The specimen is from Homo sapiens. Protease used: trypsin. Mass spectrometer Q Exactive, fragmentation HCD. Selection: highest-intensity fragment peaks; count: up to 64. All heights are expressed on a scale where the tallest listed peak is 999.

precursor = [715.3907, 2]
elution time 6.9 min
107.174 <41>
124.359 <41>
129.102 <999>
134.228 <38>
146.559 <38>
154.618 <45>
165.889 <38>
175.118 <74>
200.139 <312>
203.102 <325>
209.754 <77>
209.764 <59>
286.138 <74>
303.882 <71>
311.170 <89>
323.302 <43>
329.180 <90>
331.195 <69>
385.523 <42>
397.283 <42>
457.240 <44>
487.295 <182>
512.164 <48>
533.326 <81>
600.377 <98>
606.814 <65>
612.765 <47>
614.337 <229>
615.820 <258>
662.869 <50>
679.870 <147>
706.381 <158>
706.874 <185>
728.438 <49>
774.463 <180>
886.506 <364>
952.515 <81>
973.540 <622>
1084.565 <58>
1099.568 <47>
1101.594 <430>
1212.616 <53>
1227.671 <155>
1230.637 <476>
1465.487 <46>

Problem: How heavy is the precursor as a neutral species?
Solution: (m/z − 1.00728) × 2 = 1428.767 Da.

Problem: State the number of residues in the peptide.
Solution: Length: 13 residues.

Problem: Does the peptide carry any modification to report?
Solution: None.

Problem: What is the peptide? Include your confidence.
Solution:
1. AKEQSGTQIRKPS, probability 99%

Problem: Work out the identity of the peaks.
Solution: b2 at 200.139, y2 at 203.102, b3-H2O at 311.170, b3 at 329.180, y3 at 331.195, b4 at 457.240, y4 at 487.295, y5 at 600.377, y11-H2O²⁺ at 606.814, b11²⁺ at 614.337, y11²⁺ at 615.820, b12²⁺ at 662.869, y12²⁺ at 679.870, prec-H2O²⁺ at 706.381, prec-NH3²⁺ at 706.874, y6 at 728.438, y8 at 886.506, y9 at 973.540, y10-NH3 at 1084.565, b10 at 1099.568, y10 at 1101.594, y11-H2O at 1212.616, b11 at 1227.671, y11 at 1230.637

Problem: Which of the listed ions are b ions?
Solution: b2, b3, b4, b10, b11 and b12.

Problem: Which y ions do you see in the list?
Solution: y2, y3, y4, y5, y6, y8, y9, y10, y11 and y12.

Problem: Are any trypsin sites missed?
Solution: 2, after K2 and R10.

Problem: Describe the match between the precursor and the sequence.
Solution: With a calculated m/z of 715.3915, the error comes to -1.1 ppm.